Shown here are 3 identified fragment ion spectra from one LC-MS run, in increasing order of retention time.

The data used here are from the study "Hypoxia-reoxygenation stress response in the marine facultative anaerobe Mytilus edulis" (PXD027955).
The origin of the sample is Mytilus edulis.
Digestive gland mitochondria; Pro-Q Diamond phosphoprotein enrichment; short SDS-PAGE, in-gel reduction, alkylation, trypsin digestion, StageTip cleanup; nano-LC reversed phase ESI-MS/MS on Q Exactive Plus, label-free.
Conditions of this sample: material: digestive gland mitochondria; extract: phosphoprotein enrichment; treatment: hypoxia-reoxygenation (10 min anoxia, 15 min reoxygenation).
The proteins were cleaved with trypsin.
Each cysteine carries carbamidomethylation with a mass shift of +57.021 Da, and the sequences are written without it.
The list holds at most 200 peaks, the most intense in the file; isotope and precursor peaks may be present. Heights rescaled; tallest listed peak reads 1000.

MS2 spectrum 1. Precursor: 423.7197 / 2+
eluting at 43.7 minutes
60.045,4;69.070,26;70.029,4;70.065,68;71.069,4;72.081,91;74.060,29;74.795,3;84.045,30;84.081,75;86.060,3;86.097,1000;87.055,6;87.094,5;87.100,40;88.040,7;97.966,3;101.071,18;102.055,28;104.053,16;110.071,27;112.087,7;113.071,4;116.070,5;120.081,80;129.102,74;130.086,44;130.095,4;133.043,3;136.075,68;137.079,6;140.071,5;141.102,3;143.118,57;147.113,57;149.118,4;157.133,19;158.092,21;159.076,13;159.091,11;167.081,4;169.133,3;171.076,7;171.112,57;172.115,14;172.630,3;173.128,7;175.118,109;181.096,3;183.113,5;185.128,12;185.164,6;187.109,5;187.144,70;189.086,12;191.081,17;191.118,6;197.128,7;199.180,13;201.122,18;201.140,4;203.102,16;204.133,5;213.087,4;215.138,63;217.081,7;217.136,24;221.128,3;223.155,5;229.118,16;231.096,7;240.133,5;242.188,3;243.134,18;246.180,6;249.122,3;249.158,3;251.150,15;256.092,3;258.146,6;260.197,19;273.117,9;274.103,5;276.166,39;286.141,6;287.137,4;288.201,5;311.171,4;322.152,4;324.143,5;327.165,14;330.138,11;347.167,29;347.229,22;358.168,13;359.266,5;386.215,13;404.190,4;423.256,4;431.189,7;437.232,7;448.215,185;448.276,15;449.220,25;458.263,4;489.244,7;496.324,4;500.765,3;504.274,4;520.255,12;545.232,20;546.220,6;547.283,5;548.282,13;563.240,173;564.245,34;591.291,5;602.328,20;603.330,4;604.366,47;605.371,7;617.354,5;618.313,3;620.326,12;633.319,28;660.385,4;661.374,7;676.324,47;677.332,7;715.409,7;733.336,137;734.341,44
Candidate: LGIDTGDR
Reliability: high, 99%
PTMs: none | Elemental formula: C34H59N11O14 | Theoretical neutral mass: 845.4243 Da | Mass error: +0.7 ppm | Backbone bonds with an ion: 5 of 7
Interpreted peaks:
immonium T 74.060
immonium L/I 86.097
immonium L/I+i 87.100
immonium D 88.040
immonium R-NH3 112.087
a2 143.118
y1-NH3 158.092
internal TG 159.076
b2 171.112
b2+i 172.115
y1 175.118
internal DT-CO 189.086
internal ID-CO 201.122
internal DT 217.081
internal ID 229.118
internal DTG-H2O 256.092
y2-NH3 273.117
internal DTG 274.103
internal GID 286.141
y3-NH3 330.138
y3 347.167
y7-H2O^2 358.168
y4-NH3 431.189
y4 448.215
y4+i 449.220
y5-H2O 545.232
y5 563.240
y5+i 564.245
y6 676.324
y6+i 677.332

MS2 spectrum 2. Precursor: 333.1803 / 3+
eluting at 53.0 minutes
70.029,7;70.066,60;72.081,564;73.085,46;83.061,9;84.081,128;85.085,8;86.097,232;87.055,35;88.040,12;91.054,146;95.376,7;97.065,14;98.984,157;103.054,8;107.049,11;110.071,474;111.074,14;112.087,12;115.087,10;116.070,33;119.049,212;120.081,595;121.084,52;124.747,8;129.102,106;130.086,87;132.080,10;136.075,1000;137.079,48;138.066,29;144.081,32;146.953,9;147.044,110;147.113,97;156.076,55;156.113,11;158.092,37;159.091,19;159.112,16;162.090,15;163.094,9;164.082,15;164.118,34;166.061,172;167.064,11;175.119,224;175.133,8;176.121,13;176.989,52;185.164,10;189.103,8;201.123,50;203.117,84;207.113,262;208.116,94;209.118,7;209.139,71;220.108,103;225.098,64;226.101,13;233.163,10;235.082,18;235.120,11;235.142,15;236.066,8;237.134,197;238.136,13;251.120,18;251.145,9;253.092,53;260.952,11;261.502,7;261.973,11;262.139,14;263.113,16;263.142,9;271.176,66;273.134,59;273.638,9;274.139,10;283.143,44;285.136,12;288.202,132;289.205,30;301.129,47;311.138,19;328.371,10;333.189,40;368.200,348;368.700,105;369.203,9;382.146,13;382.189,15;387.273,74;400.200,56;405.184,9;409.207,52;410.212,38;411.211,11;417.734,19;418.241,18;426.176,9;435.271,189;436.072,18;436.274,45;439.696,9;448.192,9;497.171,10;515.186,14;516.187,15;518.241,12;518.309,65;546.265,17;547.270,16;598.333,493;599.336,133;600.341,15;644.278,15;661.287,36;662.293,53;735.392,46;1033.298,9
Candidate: YVHYFLR
Reliability: high, 99%
PTMs: none | Elemental formula: C50H68N12O10 | Theoretical neutral mass: 996.5181 Da | Mass error: +0.9 ppm | Backbone bonds with an ion: 6 of 6
Interpreted peaks:
immonium V 72.081
immonium V+i 73.085
immonium L/I 86.097
immonium H 110.071
immonium H+i 111.074
immonium R-NH3 112.087
immonium F 120.081
immonium F+i 121.084
immonium Y 136.075
immonium Y+i 137.079
y1-NH3 158.092
y1 175.119
y1+i 176.121
internal VH-CO 209.139
a2 235.142
internal VH 237.134
internal VH+i 238.136
y2-NH3 271.176
internal HY-CO 273.134
internal HY-CO+i 274.139
internal YF-CO 283.143
y2 288.202
y2+i 289.205
internal HY 301.129
internal YF 311.138
y5^2 368.200
y5^2+i 368.700
y5^2+2i 369.203
b3-H2O 382.189
b3 400.200
y6^2 417.734
y3-NH3 418.241
y3 435.271
y3+i 436.274
y4 598.333
y4+i 599.336
y4+2i 600.341
y5 735.392

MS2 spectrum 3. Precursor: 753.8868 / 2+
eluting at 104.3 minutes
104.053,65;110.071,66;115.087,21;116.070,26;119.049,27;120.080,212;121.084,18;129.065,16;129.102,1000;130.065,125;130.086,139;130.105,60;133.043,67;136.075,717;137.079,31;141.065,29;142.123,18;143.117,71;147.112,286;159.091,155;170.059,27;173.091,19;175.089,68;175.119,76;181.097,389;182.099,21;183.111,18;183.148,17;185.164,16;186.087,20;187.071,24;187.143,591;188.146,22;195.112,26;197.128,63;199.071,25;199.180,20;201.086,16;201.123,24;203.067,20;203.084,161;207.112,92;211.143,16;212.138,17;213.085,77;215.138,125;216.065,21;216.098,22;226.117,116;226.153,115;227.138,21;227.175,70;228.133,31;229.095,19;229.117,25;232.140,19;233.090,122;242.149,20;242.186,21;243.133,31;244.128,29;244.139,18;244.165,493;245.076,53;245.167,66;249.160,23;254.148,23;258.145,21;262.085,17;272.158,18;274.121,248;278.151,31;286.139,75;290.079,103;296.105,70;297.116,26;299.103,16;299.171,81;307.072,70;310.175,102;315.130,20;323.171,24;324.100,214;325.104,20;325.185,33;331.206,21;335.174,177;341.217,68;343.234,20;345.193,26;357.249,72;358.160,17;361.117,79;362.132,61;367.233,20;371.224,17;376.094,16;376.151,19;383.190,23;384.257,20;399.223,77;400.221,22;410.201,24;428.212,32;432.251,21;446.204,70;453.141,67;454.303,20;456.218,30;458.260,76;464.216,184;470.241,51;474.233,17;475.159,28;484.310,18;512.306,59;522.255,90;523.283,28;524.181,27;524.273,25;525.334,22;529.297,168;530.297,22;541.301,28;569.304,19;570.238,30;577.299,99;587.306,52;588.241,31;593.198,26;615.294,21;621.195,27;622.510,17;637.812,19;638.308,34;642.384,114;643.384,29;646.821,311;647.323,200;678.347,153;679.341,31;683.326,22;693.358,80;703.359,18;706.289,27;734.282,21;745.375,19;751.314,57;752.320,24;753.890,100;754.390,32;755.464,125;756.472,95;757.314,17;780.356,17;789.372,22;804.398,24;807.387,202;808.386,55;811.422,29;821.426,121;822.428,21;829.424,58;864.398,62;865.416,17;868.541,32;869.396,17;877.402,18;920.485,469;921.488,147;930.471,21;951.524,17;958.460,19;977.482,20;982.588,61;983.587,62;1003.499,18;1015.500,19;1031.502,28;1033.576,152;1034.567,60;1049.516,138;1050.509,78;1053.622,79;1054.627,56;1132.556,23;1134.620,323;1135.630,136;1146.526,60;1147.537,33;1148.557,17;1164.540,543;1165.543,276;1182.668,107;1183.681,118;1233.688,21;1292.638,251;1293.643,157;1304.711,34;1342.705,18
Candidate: TLKDELETIEGMK
Reliability: high, 99%
PTMs: none | Elemental formula: C64H111N15O24S | Theoretical neutral mass: 1505.7647 Da | Mass error: -3.8 ppm | Backbone bonds with an ion: 12 of 12
Interpreted peaks:
immonium M 104.053
y1-H2O 129.102
y1-NH3 130.086
y1-H2O+i 130.105
y1 147.112
a2 187.143
a2+i 188.146
b2-H2O 197.128
b2 215.138
y2 278.151
y3 335.174
b3 343.234
internal DEL 358.160
y4-H2O 446.204
b4 458.260
y4 464.216
y5 577.299
b5 587.306
y11-H2O^2 637.812
y11-NH3^2 638.308
y11^2 646.821
y11^2+i 647.323
y6 678.347
y12^2 703.359
precursor-NH3^2 745.375
precursor^2 753.890
precursor^2+i 754.390
y7-H2O 789.372
y7 807.387
y7+i 808.386
b7-H2O 811.422
b7 829.424
b8 930.471
y9-H2O 1031.502
y9 1049.516
y10-H2O 1146.526
y10-H2O+i 1147.537
y10 1164.540
y10+i 1165.543
y11 1292.638
y11+i 1293.643
Further peaks fit a co-eluting peptide: YCEANLLLGDIPK, charge 2, m/z 753.39; its peaks: y2 244.165, b2 324.100, y3 357.249, b3 453.141, b4 524.181, y5 529.297, y6 642.384, y7 755.464, y8 868.541, y9 982.588, y10 1053.622, y11 1182.668, y12 1342.705